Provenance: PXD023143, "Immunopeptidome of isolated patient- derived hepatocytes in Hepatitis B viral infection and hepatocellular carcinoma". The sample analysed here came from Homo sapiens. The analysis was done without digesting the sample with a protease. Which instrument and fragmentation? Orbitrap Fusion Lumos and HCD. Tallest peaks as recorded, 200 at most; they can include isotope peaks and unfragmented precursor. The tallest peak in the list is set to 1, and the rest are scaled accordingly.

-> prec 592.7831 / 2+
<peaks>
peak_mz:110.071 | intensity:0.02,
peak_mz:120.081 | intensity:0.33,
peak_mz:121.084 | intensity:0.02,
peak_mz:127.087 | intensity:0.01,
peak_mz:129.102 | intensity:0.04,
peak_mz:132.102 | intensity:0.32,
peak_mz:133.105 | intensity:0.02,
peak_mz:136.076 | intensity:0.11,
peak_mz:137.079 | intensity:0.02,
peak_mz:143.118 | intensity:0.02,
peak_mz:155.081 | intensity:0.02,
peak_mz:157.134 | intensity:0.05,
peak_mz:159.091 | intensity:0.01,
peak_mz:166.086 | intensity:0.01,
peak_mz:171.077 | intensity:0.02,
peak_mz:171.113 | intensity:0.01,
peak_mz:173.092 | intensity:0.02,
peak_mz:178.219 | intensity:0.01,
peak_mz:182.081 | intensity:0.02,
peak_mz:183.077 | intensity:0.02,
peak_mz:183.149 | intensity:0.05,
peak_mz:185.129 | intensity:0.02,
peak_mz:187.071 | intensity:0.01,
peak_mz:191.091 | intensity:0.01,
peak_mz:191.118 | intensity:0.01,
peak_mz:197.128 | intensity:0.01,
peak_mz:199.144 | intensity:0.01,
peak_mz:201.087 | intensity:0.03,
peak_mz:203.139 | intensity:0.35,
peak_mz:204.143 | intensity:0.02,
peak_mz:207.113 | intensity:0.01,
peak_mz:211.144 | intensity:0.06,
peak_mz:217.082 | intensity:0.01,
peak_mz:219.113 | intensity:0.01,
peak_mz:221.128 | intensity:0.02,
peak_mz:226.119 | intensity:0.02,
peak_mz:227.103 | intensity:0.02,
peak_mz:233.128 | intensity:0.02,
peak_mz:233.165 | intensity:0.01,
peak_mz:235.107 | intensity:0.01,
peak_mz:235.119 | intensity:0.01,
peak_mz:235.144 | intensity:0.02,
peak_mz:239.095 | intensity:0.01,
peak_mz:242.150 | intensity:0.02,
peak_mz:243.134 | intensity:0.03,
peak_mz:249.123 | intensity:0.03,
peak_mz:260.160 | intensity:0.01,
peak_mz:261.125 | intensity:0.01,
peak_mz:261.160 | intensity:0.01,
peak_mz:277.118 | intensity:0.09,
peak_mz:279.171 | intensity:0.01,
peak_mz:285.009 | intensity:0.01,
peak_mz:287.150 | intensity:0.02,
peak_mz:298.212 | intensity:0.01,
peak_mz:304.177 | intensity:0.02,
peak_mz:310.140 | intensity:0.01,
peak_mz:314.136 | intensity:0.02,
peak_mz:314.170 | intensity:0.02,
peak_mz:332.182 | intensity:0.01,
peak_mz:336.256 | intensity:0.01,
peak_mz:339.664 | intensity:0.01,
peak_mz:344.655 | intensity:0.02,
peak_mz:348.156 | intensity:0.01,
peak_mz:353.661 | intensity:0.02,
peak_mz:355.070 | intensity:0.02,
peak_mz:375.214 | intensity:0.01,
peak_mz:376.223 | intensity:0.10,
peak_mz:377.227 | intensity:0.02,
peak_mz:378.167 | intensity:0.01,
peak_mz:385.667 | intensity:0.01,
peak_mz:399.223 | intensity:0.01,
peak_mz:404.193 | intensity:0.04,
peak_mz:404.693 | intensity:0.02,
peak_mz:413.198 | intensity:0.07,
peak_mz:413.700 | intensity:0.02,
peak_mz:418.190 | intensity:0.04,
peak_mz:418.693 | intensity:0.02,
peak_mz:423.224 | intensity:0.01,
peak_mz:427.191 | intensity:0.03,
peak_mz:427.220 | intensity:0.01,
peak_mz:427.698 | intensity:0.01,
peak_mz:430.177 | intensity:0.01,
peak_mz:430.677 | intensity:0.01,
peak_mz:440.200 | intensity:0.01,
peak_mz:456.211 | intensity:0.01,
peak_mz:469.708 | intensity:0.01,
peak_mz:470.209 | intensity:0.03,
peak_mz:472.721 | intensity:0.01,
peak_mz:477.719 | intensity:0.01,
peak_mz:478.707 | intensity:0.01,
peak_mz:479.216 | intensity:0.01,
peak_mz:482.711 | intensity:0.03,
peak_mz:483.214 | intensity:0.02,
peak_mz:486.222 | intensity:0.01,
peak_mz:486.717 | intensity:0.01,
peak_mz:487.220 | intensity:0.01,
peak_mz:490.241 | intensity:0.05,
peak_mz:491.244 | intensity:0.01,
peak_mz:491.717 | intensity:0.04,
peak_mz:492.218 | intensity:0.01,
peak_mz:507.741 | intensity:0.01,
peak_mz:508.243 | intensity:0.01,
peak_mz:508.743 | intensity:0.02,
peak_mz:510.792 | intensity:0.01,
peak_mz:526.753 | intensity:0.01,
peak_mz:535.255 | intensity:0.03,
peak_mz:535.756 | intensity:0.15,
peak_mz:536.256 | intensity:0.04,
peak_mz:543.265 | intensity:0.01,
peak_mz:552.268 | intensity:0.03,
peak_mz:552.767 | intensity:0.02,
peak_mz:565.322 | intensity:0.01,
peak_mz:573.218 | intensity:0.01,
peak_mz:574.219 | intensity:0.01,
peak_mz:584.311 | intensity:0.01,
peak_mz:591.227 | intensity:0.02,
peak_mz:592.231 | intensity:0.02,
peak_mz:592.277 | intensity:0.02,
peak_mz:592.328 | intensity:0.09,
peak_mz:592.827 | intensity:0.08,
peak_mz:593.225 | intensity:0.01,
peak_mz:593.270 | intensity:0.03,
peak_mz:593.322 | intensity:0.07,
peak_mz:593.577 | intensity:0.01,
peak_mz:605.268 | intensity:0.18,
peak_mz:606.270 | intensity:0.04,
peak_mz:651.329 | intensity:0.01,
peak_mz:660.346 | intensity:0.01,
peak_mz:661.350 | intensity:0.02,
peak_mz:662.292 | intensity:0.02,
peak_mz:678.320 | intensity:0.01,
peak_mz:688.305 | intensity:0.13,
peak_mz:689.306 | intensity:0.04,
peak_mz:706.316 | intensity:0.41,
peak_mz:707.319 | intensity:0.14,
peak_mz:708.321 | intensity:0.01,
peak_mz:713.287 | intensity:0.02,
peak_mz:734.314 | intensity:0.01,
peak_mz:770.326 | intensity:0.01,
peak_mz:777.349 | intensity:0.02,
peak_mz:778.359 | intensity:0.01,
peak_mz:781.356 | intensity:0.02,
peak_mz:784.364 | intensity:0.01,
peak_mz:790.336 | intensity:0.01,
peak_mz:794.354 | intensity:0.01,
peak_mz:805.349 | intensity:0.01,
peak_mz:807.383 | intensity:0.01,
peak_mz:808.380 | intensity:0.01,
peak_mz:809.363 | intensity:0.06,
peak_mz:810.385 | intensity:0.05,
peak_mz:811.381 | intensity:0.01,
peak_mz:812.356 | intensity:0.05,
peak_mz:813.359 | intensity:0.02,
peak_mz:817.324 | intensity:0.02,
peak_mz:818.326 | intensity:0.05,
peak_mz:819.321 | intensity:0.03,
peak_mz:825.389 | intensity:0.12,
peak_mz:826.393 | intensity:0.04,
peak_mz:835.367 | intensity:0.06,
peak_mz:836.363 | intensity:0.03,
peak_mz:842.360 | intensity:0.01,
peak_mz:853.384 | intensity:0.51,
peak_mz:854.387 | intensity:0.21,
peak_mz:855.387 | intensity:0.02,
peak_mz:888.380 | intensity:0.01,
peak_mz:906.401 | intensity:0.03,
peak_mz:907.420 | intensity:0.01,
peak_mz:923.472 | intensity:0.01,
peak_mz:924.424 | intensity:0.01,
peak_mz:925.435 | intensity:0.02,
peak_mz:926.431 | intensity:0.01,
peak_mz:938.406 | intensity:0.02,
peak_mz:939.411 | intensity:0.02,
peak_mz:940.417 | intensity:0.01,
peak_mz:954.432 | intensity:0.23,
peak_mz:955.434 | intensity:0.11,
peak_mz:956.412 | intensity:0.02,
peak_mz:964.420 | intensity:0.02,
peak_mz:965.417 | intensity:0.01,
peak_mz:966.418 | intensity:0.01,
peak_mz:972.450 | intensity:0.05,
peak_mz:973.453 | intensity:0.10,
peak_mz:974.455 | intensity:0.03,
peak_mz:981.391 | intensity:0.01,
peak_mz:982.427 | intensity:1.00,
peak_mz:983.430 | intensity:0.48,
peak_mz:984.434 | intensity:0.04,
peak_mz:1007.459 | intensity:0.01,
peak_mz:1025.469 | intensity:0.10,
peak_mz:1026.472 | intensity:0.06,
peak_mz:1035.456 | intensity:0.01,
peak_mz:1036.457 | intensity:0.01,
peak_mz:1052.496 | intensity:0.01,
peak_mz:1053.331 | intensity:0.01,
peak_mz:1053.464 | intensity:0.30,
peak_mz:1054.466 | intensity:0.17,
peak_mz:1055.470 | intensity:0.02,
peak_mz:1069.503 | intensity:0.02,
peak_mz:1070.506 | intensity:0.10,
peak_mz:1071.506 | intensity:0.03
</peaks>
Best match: FRADDTFEAL - very high
Modified residues: none
Theoretical neutral mass: 1183.5510 Da
Source protein: Elongin-B (ELOB, Q15370)
Location: 79-88
Species: Homo sapiens
Order not fixed by the main ion series: F1-R2
Annotation: 120.081 is imm(F) | 121.084 is imm(F) M+1 | 132.102 is y1 | 133.105 is y1 M+1 | 173.092 is int(EA-28) | 183.077 is int(EA-18) | 185.129 is y2-18 | 187.071 is int(AD) | 201.087 is int(EA) | 203.139 is y2 | 204.143 is y2 M+1 | 217.082 is int(DT) | 221.128 is int(TF-28) | 249.123 is int(TF) | 277.118 is int(FE) | 287.150 is b2-17 | 304.177 is b2 | 314.170 is y3-18 | 332.182 is y3 | 344.655 is b6-18^2+ | 348.156 is int(FEA) | 353.661 is b6^2+ | 375.214 is b3 | 378.167 is int(TFE) | 418.190 is b7-18^2+ | 418.693 is b7-18^2+ M+1 | 427.191 is b7^2+ | 482.711 is b8-18^2+ | 483.214 is b8-18^2+ M+1 | 490.241 is b4 | 491.244 is b4 M+1 | 491.717 is b8^2+ | 492.218 is b8^2+ M+1 | 605.268 is b5 | 606.270 is b5 M+1 | 678.320 is a6 | 688.305 is b6-18 | 689.306 is b6-18 M+1 | 706.316 is b6 | 707.319 is b6 M+1 | 708.321 is b6 M+2 | 825.389 is a7 | 826.393 is a7 M+1 | 835.367 is b7-18 | 836.363 is b7-18 M+1 | 853.384 is b7 | 854.387 is b7 M+1 | 855.387 is b7 M+2 | 954.432 is a8 | 955.434 is a8 M+1 | 964.420 is b8-18 | 965.417 is b8-18 M+1 | 966.418 is b8-18 M+2 | 982.427 is b8 | 983.430 is b8 M+1 | 984.434 is b8 M+2 | 1025.469 is a9 | 1026.472 is a9 M+1 | 1035.456 is b9-18 | 1036.457 is b9-18 M+1 | 1053.464 is b9 | 1054.466 is b9 M+1 | 1055.470 is b9 M+2